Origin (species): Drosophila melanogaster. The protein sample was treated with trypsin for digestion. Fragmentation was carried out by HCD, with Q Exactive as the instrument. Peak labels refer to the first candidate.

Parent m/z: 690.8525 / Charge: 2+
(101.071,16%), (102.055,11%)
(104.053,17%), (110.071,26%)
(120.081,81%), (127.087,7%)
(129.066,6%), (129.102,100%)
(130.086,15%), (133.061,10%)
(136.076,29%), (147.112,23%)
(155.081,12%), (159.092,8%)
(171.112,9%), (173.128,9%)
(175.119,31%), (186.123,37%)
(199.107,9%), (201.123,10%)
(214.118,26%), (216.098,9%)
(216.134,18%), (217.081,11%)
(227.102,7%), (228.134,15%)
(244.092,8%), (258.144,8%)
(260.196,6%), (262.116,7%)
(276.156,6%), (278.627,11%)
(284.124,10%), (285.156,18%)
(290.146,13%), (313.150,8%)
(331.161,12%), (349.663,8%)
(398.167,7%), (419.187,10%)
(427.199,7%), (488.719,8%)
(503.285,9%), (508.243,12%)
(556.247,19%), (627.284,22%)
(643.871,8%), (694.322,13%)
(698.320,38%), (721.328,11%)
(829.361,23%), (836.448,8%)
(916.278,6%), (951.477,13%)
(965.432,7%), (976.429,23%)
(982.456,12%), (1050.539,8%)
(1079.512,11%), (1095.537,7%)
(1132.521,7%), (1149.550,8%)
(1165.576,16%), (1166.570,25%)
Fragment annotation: 101.071 = imm Q, 120.081 = imm F, 129.102 = y1-H2O, 130.086 = y1-NH3, 147.112 = y1, 199.107 = b2-NH3, 216.134 = b2, 260.196 = y2, 313.150 = b3-H2O, 331.161 = b3, 488.719 = b9-NH3++, 503.285 = y4, 836.448 = y7, 951.477 = y8, 976.429 = b9-NH3, 1050.539 = y9, 1165.576 = y10
Likeliest peptide: SKDVDSFVDQLK
Estimated confidence: near certain
Mods: none | Error: -2.0 ppm | Matched intensity: 37% | Backbone bonds with an ion: 7 of 11 | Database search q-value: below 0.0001